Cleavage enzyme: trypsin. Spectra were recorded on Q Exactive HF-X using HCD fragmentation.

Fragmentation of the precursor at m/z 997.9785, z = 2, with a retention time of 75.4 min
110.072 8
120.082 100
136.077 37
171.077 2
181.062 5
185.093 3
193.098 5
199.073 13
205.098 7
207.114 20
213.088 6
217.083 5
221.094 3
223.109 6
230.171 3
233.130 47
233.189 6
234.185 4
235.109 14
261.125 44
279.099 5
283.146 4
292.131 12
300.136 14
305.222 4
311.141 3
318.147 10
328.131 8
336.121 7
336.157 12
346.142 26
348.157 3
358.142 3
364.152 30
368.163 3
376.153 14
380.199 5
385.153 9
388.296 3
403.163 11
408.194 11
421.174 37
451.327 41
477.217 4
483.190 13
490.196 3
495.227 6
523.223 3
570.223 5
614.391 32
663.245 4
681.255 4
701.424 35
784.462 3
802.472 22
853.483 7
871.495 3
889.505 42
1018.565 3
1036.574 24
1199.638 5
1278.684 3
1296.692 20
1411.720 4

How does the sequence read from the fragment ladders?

The 2+ precursor ion, m/z 997.9785, has neutral mass 1993.942 Da.

The y-ion series, read from the C-terminus, with a start of 19.018 (water plus a proton):
y1 451.327: +432.309 = K(+304.21)
y2 614.391: +163.064 = Y
y3 701.424: +87.033 = S
y4 802.472: +101.048 = T
y5 889.505: +87.033 = S
y6 1036.574: +147.069 = F
y7 1199.638: +163.064 = Y
y8 1296.692: +97.054 = P
y9 1411.720: +115.028 = D
Step from the last y ion to MH+: 583.23 = an unresolved gap

From a start of one proton (1.007), the b ions read from the N-terminal end:
b2 217.083: +216.076 = perhaps C + L/I, or D + T, or E + S (order unknown)
b3 364.152: +147.069 = F
b4 421.174: +57.022 = G

Given the precursor mass, the b ion at 421.174 and the y ion at 1411.720 break bonds that are 163.06 apart: Y

Reading, N- to C-terminus: <216.076>FGYDPYFSTSYK[+304.2071] (unresolved stretches are given as masses).

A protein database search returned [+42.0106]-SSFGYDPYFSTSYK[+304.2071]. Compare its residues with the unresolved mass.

[+42.0106]-SS weighs 216.075, for the gap of 216.076.
Total: 1993.927 Da calculated, 1993.942 Da from the precursor.

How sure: 0.99
Marked peaks: Imm-F (120.082) | Imm-Y (136.077) | int(DP-CO) (185.093) | int(GY-CO) (193.098) | b2-H2O (199.073) | int(FG) (205.098) | int(SF-CO) (207.114) | int(DP) (213.088) | b2 (217.083) | int(GY) (221.094) | int(PY-CO) (233.130) | int(SF) (235.109) | int(PY) (261.125) | int(YD) (279.099) | int(YF-CO) (283.146) | int(SFG) (292.131) | int(YF) (311.141) | int(GYD) (336.121) | a3 (336.157) | b3-H2O (346.142) | b3 (364.152) | int(FGY) (368.163) | int(YDP) (376.153) | b4-H2O (403.163) | int(PYF) (408.194) | b4 (421.174) | y1 (451.327) | int(FGYD) (483.190) | int(PYFS) (495.227) | int(DPYF) (523.223) | y2 (614.391) | b6-H2O (681.255) | y3 (701.424) | y4-H2O (784.462) | y4 (802.472) | y5-H2O (871.495) | y5 (889.505) | y6-H2O (1018.565) | y6 (1036.574) | y7 (1199.638) | y8-H2O (1278.684) | y8 (1296.692) | y9 (1411.720)